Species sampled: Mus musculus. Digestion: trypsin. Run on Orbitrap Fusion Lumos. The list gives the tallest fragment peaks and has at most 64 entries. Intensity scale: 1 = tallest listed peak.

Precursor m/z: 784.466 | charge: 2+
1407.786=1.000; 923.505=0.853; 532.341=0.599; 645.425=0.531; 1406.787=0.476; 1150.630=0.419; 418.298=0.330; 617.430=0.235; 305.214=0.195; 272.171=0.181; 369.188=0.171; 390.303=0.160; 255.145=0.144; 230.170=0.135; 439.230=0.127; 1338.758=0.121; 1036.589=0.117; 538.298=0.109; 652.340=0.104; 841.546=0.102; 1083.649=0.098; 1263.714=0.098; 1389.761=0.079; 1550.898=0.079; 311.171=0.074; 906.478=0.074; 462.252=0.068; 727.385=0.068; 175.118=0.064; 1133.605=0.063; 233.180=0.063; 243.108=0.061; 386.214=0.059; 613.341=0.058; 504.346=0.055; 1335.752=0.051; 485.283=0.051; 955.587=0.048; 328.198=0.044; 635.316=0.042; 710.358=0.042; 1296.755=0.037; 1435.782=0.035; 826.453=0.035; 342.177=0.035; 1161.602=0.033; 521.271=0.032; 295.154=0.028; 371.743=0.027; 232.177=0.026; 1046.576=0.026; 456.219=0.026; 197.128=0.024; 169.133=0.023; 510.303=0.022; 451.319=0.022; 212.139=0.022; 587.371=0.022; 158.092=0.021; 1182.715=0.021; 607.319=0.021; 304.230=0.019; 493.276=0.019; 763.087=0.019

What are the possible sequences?
[+304.2071]-LNIPVNQVNPR
Probability correct: 99%

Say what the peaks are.
y1-NH3 158.09 | internal PV-CO 169.13 | y1 175.12 | internal PV 197.13 | internal NQ 243.11 | y2-NH3 255.15 | y2 272.17 | tag ion 305.21 | internal PVN 311.17 | internal VNQ 342.18 | y3-NH3 369.19 | y3 386.21 | a1 390.30 | b1 418.30 | internal PVNQ 439.23 | internal NQVN 456.22 | y8 2+ 462.25 | y4 485.28 | a2 504.35 | b2 532.34 | internal PVNQV 538.30 | y5 613.34 | a3 617.43 | b3 645.43 | internal PVNQVN 652.34 | y6-NH3 710.36 | y6 727.39 | y7 826.45 | b5 841.55 | y8-NH3 906.48 | y8 923.51 | b6 955.59 | y9 1036.59 | b7 1083.65 | y10-NH3 1133.61 | y10 1150.63 | b8 1182.72 | b9 1296.76

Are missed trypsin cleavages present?
None were missed.

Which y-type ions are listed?
y1, y2, y3, y4, y5, y6, y7, y8, y9 and y10.

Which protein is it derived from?
Sodium/potassium-transporting ATPase subunit alpha-1 (Atp1a1, Q8VDN2), residues 648 to 658.

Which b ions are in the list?
b1, b2, b3, b5, b6, b7, b8 and b9.